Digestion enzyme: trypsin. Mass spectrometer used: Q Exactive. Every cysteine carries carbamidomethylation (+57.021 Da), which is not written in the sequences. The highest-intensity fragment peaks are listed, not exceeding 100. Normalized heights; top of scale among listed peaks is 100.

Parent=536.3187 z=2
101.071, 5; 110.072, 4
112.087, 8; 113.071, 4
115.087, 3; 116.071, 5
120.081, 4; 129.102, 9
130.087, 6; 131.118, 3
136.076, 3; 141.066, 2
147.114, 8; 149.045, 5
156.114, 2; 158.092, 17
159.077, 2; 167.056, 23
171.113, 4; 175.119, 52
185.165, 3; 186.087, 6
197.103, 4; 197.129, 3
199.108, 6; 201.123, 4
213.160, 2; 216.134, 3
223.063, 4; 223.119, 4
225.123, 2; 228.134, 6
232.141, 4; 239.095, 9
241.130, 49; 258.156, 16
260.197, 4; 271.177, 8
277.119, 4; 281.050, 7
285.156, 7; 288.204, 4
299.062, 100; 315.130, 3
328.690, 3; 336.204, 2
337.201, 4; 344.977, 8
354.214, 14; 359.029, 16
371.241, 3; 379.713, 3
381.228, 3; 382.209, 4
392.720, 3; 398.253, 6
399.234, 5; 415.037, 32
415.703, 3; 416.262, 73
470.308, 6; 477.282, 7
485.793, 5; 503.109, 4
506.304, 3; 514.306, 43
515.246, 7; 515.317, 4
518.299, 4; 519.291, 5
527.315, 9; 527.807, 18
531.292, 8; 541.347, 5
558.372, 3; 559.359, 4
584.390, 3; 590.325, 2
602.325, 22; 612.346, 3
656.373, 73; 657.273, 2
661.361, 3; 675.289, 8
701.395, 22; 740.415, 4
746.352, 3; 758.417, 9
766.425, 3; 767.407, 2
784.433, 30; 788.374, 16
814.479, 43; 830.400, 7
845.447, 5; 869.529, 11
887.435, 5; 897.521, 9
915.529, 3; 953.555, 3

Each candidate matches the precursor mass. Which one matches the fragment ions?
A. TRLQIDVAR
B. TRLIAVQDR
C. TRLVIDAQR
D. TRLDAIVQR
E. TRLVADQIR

The answer is E. Looking at matched b and y ions, we get 7 for A, 7 for B, 9 for C, 7 for D and 18 for E.

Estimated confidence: very strong, 99%
Peak identities: 656.373 b6; 416.262 y3; 175.119 y1; 241.130 b2-NH3; 814.479 y7; 784.433 b7; 701.395 y6; 602.325 y5; 527.807 parent-NH3^2; 158.092 y1-NH3; 258.156 b2; 354.214 b3-NH3; 897.521 b8; 527.315 parent-H2O^2; 271.177 b5^2; 112.087 imm. R-NH3; 531.292 y4; 477.282 y8-NH3^2; 398.253 y3-H2O; 470.308 b4; 485.793 y8^2; 541.347 b5; 101.071 imm. Q; 399.234 y3-NH3; 171.113 int. VA; 288.204 y2; 185.165 int. LV-CO; 315.130 int. ADQ; 328.690 b6^2; 766.425 b7-H2O; 953.555 y8-NH3; 371.241 b3; 392.720 b7^2; 213.160 int. LV; 767.407 b7-NH3